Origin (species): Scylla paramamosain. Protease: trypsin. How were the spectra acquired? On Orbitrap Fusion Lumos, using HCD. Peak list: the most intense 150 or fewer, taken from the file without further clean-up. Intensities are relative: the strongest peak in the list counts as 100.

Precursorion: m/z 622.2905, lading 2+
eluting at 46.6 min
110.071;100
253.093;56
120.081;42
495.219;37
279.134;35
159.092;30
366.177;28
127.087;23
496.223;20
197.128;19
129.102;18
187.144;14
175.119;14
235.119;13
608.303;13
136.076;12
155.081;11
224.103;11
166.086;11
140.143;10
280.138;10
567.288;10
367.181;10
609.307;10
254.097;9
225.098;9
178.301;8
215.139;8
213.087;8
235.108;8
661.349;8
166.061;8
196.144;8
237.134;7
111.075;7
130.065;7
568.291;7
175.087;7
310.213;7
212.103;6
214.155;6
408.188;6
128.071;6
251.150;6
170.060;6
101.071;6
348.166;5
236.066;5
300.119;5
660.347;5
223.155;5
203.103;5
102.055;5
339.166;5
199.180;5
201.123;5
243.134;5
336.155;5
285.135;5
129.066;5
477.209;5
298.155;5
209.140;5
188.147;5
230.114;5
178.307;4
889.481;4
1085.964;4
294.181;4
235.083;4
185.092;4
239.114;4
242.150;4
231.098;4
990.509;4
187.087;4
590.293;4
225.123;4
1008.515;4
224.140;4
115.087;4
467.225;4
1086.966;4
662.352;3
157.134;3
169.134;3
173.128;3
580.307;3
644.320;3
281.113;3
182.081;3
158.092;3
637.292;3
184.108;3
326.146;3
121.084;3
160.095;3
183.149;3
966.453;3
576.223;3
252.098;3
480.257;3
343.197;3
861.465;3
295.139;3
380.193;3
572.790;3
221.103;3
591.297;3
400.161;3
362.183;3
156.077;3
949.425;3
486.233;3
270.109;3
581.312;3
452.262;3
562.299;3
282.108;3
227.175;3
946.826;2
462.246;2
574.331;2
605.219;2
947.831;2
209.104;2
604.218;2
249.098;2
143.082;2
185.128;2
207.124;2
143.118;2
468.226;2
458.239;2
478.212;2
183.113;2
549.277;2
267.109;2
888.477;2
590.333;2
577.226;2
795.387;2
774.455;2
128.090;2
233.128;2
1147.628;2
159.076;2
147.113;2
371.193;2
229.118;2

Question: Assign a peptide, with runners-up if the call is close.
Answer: DHIEIWNGPY (confidence 99%)

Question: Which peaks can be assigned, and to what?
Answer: imm(H) = 110.071; b2 = 253.093; b4 = 495.219; y2 = 279.134; imm(W) = 159.092; b3 = 366.177; b4 isotope = 496.223; b5 = 608.303; imm(Y) = 136.076; y2 isotope = 280.138; b3 isotope = 367.181; b5 isotope = 609.307; b2 isotope = 254.097; a2 = 225.098; imm(H) isotope = 111.075; b3-18 = 348.166; imm(E) = 102.055; y3 = 336.155; b4-18 = 477.209; b2-18 = 235.083; b5-18 = 590.293; a4 = 467.225; a5 = 580.307; y1 = 182.081; imm(W) isotope = 160.095; internal HIE = 380.193; b5-18 isotope = 591.297; internal HIE-18 = 362.183; a5 isotope = 581.312; a4 isotope = 468.226; b4-18 isotope = 478.212

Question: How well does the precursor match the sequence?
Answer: Compared with the calculated m/z (622.2907), the error amounts to -0.4 ppm.

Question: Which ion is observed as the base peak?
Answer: You are looking at imm(H) at m/z 110.071, which corresponds to the immonium ion of histidine.